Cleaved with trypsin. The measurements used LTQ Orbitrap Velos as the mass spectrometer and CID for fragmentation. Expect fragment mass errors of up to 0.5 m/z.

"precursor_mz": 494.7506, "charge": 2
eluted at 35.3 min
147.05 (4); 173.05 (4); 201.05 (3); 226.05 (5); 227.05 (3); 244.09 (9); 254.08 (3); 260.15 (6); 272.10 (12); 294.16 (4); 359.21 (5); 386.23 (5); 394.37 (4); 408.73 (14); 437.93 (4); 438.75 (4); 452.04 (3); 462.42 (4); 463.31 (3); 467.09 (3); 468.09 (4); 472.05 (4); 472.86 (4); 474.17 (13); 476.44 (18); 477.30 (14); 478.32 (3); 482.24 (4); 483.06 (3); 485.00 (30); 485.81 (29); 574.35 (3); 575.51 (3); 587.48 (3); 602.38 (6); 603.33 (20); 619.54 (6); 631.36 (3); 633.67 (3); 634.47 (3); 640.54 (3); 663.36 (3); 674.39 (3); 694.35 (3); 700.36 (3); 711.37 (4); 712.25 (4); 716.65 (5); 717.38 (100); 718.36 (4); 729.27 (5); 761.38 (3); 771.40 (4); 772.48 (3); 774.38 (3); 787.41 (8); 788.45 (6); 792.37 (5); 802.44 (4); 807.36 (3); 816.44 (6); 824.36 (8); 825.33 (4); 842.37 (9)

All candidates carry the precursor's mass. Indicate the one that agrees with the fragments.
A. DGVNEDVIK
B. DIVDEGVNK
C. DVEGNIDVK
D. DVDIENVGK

Best fit: A
b and y ions with a match: 13 for A, 2 for B, 4 for C and 3 for D.

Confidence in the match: high
Fragment assignments: {"147.05": "y1", "173.05": "b2", "244.09": "a3", "254.08": "b3-H2O", "260.15": "y2", "272.10": "b3", "359.21": "y3", "386.23": "b4", "408.73": "y7²⁺", "474.17": "y4", "603.33": "y5", "700.36": "y6-NH3", "712.25": "b7-NH3", "717.38": "y6", "718.36": "y6 isotope", "729.27": "b7", "816.44": "y7", "824.36": "b8-H2O", "842.37": "b8"}